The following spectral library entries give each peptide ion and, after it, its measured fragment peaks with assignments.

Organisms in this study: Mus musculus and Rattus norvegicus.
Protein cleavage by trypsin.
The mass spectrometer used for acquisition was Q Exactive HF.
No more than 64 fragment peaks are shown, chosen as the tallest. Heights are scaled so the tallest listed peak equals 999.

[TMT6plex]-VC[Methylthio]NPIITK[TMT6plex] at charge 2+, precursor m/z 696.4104
110.07;15,
116.07;16,
120.08;24,
136.07;72,
158.09;24,
173.15;58,
175.12;52,
176.16;26,
183.15;105 <PI-CO internal>,
186.15;71,
188.16;92,
197.13;25,
199.07;14,
211.14;18 <PI internal>,
229.17;20,
230.17;999 <tag ion>,
264.05;74 <C[Methylthio]N internal>,
280.16;16,
301.24;223 <a1>,
308.16;75,
326.17;30,
329.24;223 <b1>,
362.61;17,
376.27;144 <y1>,
379.19;32,
397.20;65,
405.73;18,
446.24;29,
450.24;20 <a2>,
463.30;21,
477.32;156 <y2>,
478.23;120 <b2>,
510.29;19,
512.30;22,
547.25;21,
564.28;106 <a3>,
576.39;22,
590.40;142 <y3>,
590.45;19,
592.27;251 <b3>,
664.37;19,
687.40;34 <precursor-H2O 2+>,
687.89;64 <precursor-NH3 2+>,
689.33;75 <b4>,
744.44;75,
800.54;244 <y5>,
802.41;91 <b5>,
809.44;30,
815.48;20,
915.49;60 <b6>,
945.39;22,
964.49;24,
1063.58;151 <y7>,
1162.65;28,
1233.68;86,
1234.68;184,
1236.69;88,
1237.69;107
Probability correct: 99%

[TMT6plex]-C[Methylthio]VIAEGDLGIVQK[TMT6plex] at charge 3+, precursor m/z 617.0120
117.10;19,
120.08;74,
136.08;19,
143.12;86 <LG-CO internal>,
145.10;16,
171.11;41 <LG internal>,
173.09;21 <AE-CO internal>,
175.12;23,
176.16;17,
183.11;18,
185.16;37 <VI-CO internal>,
186.15;35,
188.16;39,
192.10;72,
201.09;22 <AE internal>,
201.12;80 <DL-CO internal>,
213.16;26 <VI internal>,
229.12;25 <DL internal>,
230.17;848 <tag ion>,
243.66;34,
244.16;34 <y2-NH3 2+>,
284.09;38 <EGD-H2O internal>,
298.23;20,
299.19;26,
302.10;44 <EGD internal>,
302.20;75 <y3 2+>,
315.26;23,
331.22;22,
331.25;23,
333.01;21,
333.18;21,
343.25;25,
351.17;176 <a1>,
373.13;26 <AEGD internal>,
375.27;31,
376.27;714 <y1>,
379.16;508 <b1>,
396.20;99,
424.71;24,
450.24;275 <a2>,
463.31;29,
478.23;620 <b2>,
486.32;67 <y2-H2O>,
487.30;222 <y2-NH3>,
503.33;24,
504.33;886 <y2>,
563.32;74 <a3>,
567.86;293,
576.87;26,
590.32;36,
591.32;596 <b3>,
603.40;890 <y3>,
662.35;486 <b4>,
716.48;100 <y4>,
763.40;32 <a5>,
773.50;228 <y5>,
791.40;175 <b5>,
848.41;72 <b6>,
945.44;37 <b7-H2O>,
962.45;28,
963.44;999 <b7>,
1076.52;135 <b8>,
1133.55;658 <b9>,
1246.63;32 <b10>
Probability correct: 99%

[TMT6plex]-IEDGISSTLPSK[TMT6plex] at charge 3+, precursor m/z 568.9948
110.07;20,
111.05;28,
120.08;152,
125.07;21,
132.08;92,
134.04;32,
136.07;104,
142.09;21,
157.06;21,
158.09;48,
159.09;324,
171.08;28,
173.15;40,
175.12;106,
176.16;28,
186.15;21,
187.09;25,
188.16;36,
212.10;23,
220.09;25,
221.08;152,
229.16;24,
230.17;898 <tag ion>,
240.10;49,
244.08;51,
248.18;119,
274.12;27,
280.68;144 <y3 2+>,
315.26;115 <a1>,
328.11;26,
331.22;134,
337.22;29 <y4 2+>,
343.25;174 <b1>,
359.21;32,
362.20;42,
376.27;434 <y1>,
379.22;36,
387.27;47,
422.73;96,
444.30;449 <a2>,
459.27;278,
463.30;373 <y2>,
472.29;162 <b2>,
542.34;38 <y3-H2O>,
544.36;51,
560.36;999 <y3>,
572.36;188,
587.32;392 <b3>,
620.33;99,
643.39;147,
644.34;515 <b4>,
673.44;36 <y4>,
712.42;149,
719.40;47,
729.43;100 <a5>,
730.43;260,
757.42;343 <b5>,
844.46;44 <b6>,
898.49;38,
913.47;96 <b7-H2O>,
981.53;51,
996.52;45,
1014.53;220 <b8-H2O>,
1032.53;52 <b8>
Probability correct: 99%

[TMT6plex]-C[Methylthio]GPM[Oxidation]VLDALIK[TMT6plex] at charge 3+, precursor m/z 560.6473
168.10;161,
175.12;105,
183.15;148,
188.16;60,
196.10;48,
199.18;57,
211.14;67,
229.12;74 <LD internal>,
230.17;560 <tag ion>,
267.12;154,
279.17;179,
296.19;48,
300.15;57 <LDA internal>,
308.64;48,
320.15;52,
324.19;355,
328.19;77 <VLD internal>,
330.70;46,
340.64;271,
344.18;76,
349.24;64,
351.17;58 <a1>,
376.27;941 <y1>,
377.24;79,
379.17;174 <b1>,
390.17;144,
408.19;89 <a2>,
436.19;999 <b2>,
437.27;112,
442.32;50,
446.72;58,
472.23;87,
481.24;60,
489.36;850 <y2>,
492.26;519,
498.26;212,
505.31;147,
533.24;78 <b3>,
569.30;133,
575.30;101,
588.28;243,
602.44;219 <y3>,
616.28;241 <b4-CH4SO>,
618.40;177,
639.30;242,
673.48;153 <y4>,
680.27;613 <b4>,
682.27;51,
682.38;129,
687.35;129,
715.34;53 <b5-CH4SO>,
724.39;66,
731.48;45,
751.34;104 <a5>,
752.38;185,
779.34;381 <b5>,
788.51;184 <y5>,
790.43;66,
795.47;138,
828.53;215,
851.45;59,
943.45;84 <b7-CH4SO>,
1007.45;90 <b7>,
1078.49;96 <b8>
Probability correct: 99%